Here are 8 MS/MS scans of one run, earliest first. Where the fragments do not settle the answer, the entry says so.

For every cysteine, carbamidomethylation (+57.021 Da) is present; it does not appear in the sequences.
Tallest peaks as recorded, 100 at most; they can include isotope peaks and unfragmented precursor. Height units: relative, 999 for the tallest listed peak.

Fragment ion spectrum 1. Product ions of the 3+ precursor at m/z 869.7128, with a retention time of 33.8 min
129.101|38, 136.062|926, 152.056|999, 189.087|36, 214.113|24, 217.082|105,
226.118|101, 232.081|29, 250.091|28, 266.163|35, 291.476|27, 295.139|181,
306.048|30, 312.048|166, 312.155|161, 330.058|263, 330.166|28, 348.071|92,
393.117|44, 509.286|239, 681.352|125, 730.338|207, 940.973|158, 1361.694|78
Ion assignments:
509.286 → y4
730.338 → y12²⁺
217.082 → b2 +DT
330.166 → b3 +L
129.101 → y1-H2O
266.163 → y2-H2O
1361.694 → y12-H3PO4
681.352 → y12-H3PO4²⁺
312.155 → b3-H2O
189.087 → a2
393.117 → internal PQS(ph)
Call: DTLSNPQS(ph)PQPSPYNS(ph)PKPQHK
Chance of being right: 25%
Other contenders: DTLSNPQS(ph)PQPS(ph)PYNSPKPQHK (25%)

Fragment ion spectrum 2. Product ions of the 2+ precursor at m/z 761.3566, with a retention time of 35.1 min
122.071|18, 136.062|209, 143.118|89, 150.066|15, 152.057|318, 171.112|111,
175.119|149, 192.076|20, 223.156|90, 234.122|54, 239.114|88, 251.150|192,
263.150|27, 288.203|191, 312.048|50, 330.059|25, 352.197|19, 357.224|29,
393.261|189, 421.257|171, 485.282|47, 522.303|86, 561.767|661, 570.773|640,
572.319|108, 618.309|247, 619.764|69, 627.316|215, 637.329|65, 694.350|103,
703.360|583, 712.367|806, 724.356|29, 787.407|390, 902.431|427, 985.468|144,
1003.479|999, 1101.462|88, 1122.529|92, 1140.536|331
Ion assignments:
175.119 → y1 +R
288.203 → y2 +L
1101.462 → y9
619.764 → y10²⁺ +H
171.112 → b2 +GI
421.257 → b4 +LH
522.303 → b5 +T
637.329 → b6 +D
724.356 → b7 +S
357.224 → y3-H3PO4
485.282 → y4-H3PO4
572.319 → y5-H3PO4
787.407 → y7-H3PO4
902.431 → y8-H3PO4
1003.479 → y9-H3PO4
1140.536 → y10-H3PO4
570.773 → y10-H3PO4²⁺
627.316 → y11-H3PO4²⁺
143.118 → a2
393.261 → a4
712.367 → precursor-H3PO4²⁺
223.156 → internal LH-CO
239.114 → internal HT
251.150 → internal LH
352.197 → internal LHT
Call: GILHTDSQSQS(ph)LR
Chance of being right: 90%
Other contenders: GILHTDSQS(ph)QSLR (5%)
Mods: phosphorylation on S11; From protein: Tyrosine-protein phosphatase non-receptor type 14 (PTPN14, Q15678); Taxon: Homo sapiens; Order not shown by the fragments: G1-I2, Q8-S11

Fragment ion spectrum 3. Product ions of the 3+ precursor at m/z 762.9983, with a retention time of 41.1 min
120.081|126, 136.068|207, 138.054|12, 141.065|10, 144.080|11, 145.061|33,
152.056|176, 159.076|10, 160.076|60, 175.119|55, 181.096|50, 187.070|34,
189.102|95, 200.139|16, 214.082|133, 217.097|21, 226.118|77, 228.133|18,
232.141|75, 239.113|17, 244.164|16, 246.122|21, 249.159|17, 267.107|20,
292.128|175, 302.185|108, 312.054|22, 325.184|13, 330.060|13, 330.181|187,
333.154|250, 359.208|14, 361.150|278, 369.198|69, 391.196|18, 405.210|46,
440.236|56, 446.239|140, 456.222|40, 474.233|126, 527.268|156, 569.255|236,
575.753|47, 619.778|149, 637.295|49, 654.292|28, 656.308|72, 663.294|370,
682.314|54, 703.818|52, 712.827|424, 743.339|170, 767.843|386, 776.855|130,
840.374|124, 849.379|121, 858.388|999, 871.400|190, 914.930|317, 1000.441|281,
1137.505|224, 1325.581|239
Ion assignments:
175.119 → y1 +R
232.141 → y2 +G
369.198 → y3 +H
440.236 → y4 +A
527.268 → y5 +S
656.308 → y6 +E
743.339 → y7 +S
871.400 → y8 +Q
1000.441 → y9 +E
1137.505 → y10 +H
569.255 → y10²⁺
619.778 → y11²⁺ +T
1325.581 → y12 +S
663.294 → y12²⁺
712.827 → y13²⁺ +V
776.855 → y14²⁺ +Q
858.388 → y15²⁺ +Y
914.930 → y16²⁺ +I
145.061 → b2 +SG
654.292 → y12-H2O²⁺
703.818 → y13-H2O²⁺
849.379 → y15-H2O²⁺
214.082 → b3-H3PO4
361.150 → b4-H3PO4
474.233 → b5-H3PO4
637.295 → b6-H3PO4
141.065 → internal SA-H2O
159.076 → internal SA
200.139 → internal QV-CO
228.133 → internal QV
239.113 → internal TH
267.107 → internal HE
292.128 → internal YQ
391.196 → internal YQV
405.210 → internal IYQ
120.081 → immonium F
Call: SGS(ph)FIYQVSTHEQSESAHGR
Chance of being right: 45%
Other contenders: SGS(ph)FLYQVSTHEQSESAHGR (45%)

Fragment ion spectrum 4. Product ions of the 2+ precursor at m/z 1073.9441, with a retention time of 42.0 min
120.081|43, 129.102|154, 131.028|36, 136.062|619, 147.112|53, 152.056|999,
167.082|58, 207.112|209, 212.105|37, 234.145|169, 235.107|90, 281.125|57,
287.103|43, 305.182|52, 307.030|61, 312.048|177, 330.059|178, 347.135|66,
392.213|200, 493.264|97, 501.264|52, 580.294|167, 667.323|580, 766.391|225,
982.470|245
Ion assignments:
147.112 → y1 +K
234.145 → y2 +S
305.182 → y3 +A
392.213 → y4 +S
493.264 → y5 +T
580.294 → y6 +S
667.323 → y7 +S
766.391 → y8 +V
982.470 → y10 +SE
235.107 → b2 +SF
129.102 → y1-H2O
207.112 → a2
120.081 → immonium F
Call: SFNYS(ph)PNSSTSEVSSTSASK
Chance of being right: 55%
Other contenders: SFNYSPNS(ph)STSEVSSTSASK (20%); SFNYSPNSS(ph)TSEVSSTSASK (15%)
From protein: Regulation of nuclear pre-mRNA domain-containing protein 2 (RPRD2, Q5VT52); Taxon: Homo sapiens

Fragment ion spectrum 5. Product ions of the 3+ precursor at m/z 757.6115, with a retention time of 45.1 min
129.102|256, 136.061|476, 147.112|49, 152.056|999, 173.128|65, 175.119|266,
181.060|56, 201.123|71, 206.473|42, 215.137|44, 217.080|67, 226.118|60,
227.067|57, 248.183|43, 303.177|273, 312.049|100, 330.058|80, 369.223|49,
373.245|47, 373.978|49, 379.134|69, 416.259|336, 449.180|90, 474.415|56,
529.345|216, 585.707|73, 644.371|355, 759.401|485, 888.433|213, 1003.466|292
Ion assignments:
175.119 → y1 +R
303.177 → y2 +Q
416.259 → y3 +L
529.345 → y4 +L
644.371 → y5 +D
759.401 → y6 +D
888.433 → y7 +E
1003.466 → y8 +D
Call: KTSS(ph)DDES(ph)EEDEDDLLQR
Chance of being right: 15%
Other contenders: KTS(ph)SDDES(ph)EEDEDDLLQR (15%); KT(ph)S(ph)SDDESEEDEDDLLQR (15%); KTS(ph)S(ph)DDESEEDEDDLLQR (15%)

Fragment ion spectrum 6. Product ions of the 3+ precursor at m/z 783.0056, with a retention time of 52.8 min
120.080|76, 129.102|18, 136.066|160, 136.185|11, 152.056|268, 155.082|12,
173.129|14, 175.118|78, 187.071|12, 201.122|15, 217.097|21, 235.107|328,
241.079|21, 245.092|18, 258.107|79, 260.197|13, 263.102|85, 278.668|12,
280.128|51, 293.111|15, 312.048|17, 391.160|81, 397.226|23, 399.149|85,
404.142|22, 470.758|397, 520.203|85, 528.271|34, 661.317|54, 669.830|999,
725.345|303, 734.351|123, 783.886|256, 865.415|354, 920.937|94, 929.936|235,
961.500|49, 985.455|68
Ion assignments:
175.118 → y1 +R
278.668 → y4²⁺ +PQR
263.102 → b2 +DF
391.160 → b3 +Q
520.203 → b4 +E
397.226 → y7-H3PO4²⁺
470.758 → y8-H3PO4²⁺
528.271 → y9-H3PO4²⁺
669.830 → y12-H3PO4²⁺
734.351 → y13-H3PO4²⁺
865.415 → y15-H3PO4²⁺
929.936 → y16-H3PO4²⁺
245.092 → b2-H2O
235.107 → a2
155.082 → internal PG
187.071 → internal GE
258.107 → internal QE
293.111 → internal EY
399.149 → internal PGED
120.080 → immonium F
Call: DFQEYVEPGEDFPAS(ph)PQRR
Chance of being right: 98%
Mods: phosphorylation on S15; From protein: Cytoplasmic dynein 1 light intermediate chain 1 (DYNC1LI1, Q9Y6G9); Taxon: Homo sapiens; Order not shown by the fragments: D1-F2, Y5-S15, P16-R18

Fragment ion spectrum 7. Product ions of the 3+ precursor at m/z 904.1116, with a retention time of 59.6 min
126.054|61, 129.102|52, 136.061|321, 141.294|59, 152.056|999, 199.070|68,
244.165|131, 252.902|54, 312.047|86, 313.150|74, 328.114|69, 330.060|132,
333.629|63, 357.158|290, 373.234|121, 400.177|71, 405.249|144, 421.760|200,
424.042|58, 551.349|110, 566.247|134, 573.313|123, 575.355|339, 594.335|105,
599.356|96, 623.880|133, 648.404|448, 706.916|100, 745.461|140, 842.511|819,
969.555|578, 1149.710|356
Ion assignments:
244.165 → y2 +PK
551.349 → y5 +PPL
648.404 → y6 +P
745.461 → y7 +P
373.234 → y7²⁺
842.511 → y8 +P
421.760 → y8²⁺
1149.710 → y11 +PPL
575.355 → y11²⁺
623.880 → y12²⁺ +P
129.102 → y1-H2O
706.916 → y14-H3PO4²⁺
199.070 → b2-H2O
328.114 → b3-H2O
313.150 → internal PTN
357.158 → internal VCP
405.249 → internal PPPL
599.356 → internal PPPLPP
Call: ESEVCPVPTNSPS(ph)PPPLPPPPPLPK
Chance of being right: 60%
Other contenders: ESEVCPVPTNS(ph)PSPPPLPPPPPLPK (20%); ES(ph)EVCPVPTNSPSPPPLPPPPPLPK (10%)
From protein: Zinc finger and BTB domain-containing protein 21 (ZBTB21, Q9ULJ3); Taxon: Homo sapiens

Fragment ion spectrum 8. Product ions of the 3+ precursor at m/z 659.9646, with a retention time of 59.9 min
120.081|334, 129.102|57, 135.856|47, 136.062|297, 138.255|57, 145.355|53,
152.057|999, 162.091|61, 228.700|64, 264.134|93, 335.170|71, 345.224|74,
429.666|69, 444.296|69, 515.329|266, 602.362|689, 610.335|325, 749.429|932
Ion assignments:
345.224 → y3 +VAR
444.296 → y4 +V
515.329 → y5 +A
602.362 → y6 +S
749.429 → y7 +F
264.134 → b3-H3PO4
335.170 → b4-H3PO4
120.081 → immonium F
Call: S(ph)PPACSSSSSSLFSAVVAR with an M+1 precursor
Chance of being right: 90%
Mods: phosphorylation on S1; Order not shown by the fragments: S1-L12, V17-R19

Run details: Sample from Homo sapiens. Proteomic and phosphoproteomic profiling of a panel of AML, esophageal and hepatocellular carcinoma cell lines, each grown in three independent cultures, to train a machine learning model that ranks anti-cancer drugs by efficacy. Runs are basal profiles without drug treatment. Sample details: material: cancer cell line. Protease used: trypsin. Data were collected on Q Exactive Plus.